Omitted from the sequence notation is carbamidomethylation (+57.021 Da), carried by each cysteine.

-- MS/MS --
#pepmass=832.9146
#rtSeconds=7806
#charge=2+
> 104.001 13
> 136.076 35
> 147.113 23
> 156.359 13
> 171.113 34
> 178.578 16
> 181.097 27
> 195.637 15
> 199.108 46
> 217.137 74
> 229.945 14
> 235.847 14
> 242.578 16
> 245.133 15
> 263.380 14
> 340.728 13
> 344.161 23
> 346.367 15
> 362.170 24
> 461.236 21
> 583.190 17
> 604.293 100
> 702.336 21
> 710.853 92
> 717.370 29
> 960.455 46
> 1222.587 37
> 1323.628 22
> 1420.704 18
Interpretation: MLPTYVENLPSGSEK 0.99
Modified residues: none | Share of listed intensity explained: 81%
Interpreted peaks:
604.29 y6
710.85 y13^2
217.14 a2
199.11 internal PT
960.46 y9
1222.59 y11
136.08 imm Y
171.11 internal PT-28
717.37 y7
181.10 internal PT-18
362.17 internal PTY
147.11 y1
344.16 internal PTY-18
1323.63 y12
702.34 y13-17^2
461.24 internal PTYV
1420.70 y13
245.13 b2

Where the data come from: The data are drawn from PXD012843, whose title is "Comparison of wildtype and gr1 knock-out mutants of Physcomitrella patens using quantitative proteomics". The sample under study is from Physcomitrium patens. Cleavage enzyme: trypsin. Recorded with HCD fragmentation (instrument: Q Exactive).